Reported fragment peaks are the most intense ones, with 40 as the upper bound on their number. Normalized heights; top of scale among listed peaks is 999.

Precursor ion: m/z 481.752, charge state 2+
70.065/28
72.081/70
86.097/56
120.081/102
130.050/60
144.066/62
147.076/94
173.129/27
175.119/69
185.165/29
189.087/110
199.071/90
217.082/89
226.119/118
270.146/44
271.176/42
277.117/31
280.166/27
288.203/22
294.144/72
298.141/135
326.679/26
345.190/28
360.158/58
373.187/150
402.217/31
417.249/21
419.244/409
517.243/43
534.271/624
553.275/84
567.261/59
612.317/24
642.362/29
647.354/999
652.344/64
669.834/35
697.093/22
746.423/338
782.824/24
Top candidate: DTVLDMLR (very strong)
Elemental formula: C40H71N11O14S | Organism: Mus musculus | Observed mass: 961.489 Da | Specificity: one end was not made by the enzyme | Residues the ladder does not order: D1-T2
Marked peaks: 72.081 is imm. V; 86.097 is imm. L/I; 175.119 is y(1); 189.087 is a(2); 199.071 is b(2)-H2O; 217.082 is b(2); 271.176 is y(2)-NH3; 288.203 is y(2); 298.141 is b(3)-H2O; 360.158 is internal LDM; 402.217 is y(3)-NH3; 419.244 is y(3); 517.243 is y(4)-NH3; 534.271 is y(4); 647.354 is y(5); 746.423 is y(6)

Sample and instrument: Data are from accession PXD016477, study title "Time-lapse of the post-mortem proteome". The biological source of the sample is Mus musculus. Sample details: strain: CBB6F1; material: mandible (dentary); genotype: wild type; treatment: post-mortem at 21 °C; time: 24 h post-mortem. Proteins were cut into peptides with trypsin. Measurements were performed with Q Exactive as the instrument.